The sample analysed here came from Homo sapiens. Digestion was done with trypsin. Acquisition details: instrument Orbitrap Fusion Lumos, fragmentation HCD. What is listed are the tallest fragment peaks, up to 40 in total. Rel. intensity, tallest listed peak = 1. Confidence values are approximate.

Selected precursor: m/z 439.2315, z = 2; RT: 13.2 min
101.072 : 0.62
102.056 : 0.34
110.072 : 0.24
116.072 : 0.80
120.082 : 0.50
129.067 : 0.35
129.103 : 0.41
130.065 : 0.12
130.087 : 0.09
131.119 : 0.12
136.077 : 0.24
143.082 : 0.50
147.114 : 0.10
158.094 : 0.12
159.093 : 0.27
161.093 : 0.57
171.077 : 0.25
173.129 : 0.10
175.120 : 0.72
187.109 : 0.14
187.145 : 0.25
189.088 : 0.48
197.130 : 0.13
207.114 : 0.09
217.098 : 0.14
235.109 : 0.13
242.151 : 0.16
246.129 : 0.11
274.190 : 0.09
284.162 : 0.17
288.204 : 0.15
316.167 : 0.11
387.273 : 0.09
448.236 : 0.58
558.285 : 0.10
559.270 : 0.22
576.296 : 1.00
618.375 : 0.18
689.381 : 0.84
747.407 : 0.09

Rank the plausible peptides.
STLQC[+57.0215]IR (prob. 0.99)

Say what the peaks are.
y1 175.120
y2 288.204
y3 448.236
y4 576.296
y5 689.381
b2 189.088
y1-NH3 158.094
y4-H2O 558.285
y4-NH3 559.270
b2-H2O 171.077
b3-H2O 284.162
a2 161.093
int(LQ) 242.151
imm. Q 101.072